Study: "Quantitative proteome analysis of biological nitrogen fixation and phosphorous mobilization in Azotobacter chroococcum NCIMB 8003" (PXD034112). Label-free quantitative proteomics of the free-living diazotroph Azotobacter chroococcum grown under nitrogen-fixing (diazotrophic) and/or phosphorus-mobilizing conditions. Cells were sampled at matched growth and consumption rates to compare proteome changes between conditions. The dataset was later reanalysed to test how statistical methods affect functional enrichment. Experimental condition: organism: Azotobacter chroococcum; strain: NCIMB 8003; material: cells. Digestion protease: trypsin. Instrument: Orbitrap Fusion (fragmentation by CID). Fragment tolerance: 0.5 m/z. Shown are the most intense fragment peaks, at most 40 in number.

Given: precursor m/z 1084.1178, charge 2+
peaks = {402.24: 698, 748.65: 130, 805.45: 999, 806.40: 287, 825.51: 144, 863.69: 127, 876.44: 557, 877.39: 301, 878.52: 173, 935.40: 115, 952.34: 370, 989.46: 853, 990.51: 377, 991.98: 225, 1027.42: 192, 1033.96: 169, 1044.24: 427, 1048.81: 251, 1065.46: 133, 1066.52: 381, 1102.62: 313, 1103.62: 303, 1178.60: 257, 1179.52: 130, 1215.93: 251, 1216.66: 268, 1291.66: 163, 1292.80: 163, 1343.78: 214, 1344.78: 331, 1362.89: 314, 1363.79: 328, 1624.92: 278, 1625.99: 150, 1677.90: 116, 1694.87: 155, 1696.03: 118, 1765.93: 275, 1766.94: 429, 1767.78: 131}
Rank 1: WIENPLAQLILAGQFAPGTK
Conf.: 0.99
Modifications: none
Elemental formula: C102H159N25O27
Calculated monoisotopic mass: 2166.1837 Da
Precursor error: +17.2 ppm
Matched intensity: 66%
Measured neutral mass: 2166.221 Da
Peaks accounted for: 402.24 = y4, 805.45 = y8, 876.44 = y9, 989.46 = y10, 1102.62 = y11, 1343.78 = y13, 1624.92 = y16, 952.34 = b8, 1065.46 = b9, 1178.60 = b10, 1291.66 = b11, 1362.89 = b12, 1694.87 = b15, 1765.93 = b16, 935.40 = b8-NH3, 1344.78 = b12-H2O, 1677.90 = b15-NH3, 877.39 = y9 isotope, 990.51 = y10 isotope, 1179.52 = b10 isotope, 1292.80 = b11 isotope, 1363.79 = b12 isotope, 1625.99 = y16 isotope, 1696.03 = b15 isotope